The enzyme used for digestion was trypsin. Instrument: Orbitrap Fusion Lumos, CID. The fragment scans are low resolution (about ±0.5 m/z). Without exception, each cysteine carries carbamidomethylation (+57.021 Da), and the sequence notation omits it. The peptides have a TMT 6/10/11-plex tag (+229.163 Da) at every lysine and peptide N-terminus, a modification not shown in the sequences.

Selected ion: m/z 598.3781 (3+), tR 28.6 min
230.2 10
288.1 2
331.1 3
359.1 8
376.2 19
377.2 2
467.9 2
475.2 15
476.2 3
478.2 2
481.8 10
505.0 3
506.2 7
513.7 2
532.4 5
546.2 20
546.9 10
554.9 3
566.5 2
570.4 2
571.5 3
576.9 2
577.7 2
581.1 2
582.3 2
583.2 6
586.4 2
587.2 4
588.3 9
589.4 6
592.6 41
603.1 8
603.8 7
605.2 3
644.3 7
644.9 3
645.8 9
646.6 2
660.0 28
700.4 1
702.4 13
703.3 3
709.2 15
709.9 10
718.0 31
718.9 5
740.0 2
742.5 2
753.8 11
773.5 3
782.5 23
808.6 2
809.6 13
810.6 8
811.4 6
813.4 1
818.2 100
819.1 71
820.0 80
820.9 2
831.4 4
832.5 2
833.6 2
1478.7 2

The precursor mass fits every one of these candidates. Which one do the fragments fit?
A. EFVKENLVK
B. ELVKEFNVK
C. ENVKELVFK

Choice A, EFVKENLVK.

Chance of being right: 99%
Labelled peaks:
* 331.1 = a1+
* 376.2 = y1+
* 377.2 = y1+ isotope
* 475.2 = y2+
* 476.2 = y2+ isotope
* 478.2 = a2+
* 481.8 = b4++
* 506.2 = b2+
* 546.2 = b5++
* 570.4 = y3-H2O+
* 588.3 = y3+
* 592.6 = prec-H2O+++
* 603.1 = b6++
* 605.2 = b3+
* 644.3 = y7++
* 660.0 = b7++
* 702.4 = y4+
* 703.3 = y4+ isotope
* 709.9 = b8++
* 718.0 = y8++
* 831.4 = y5+
* 832.5 = y5+ isotope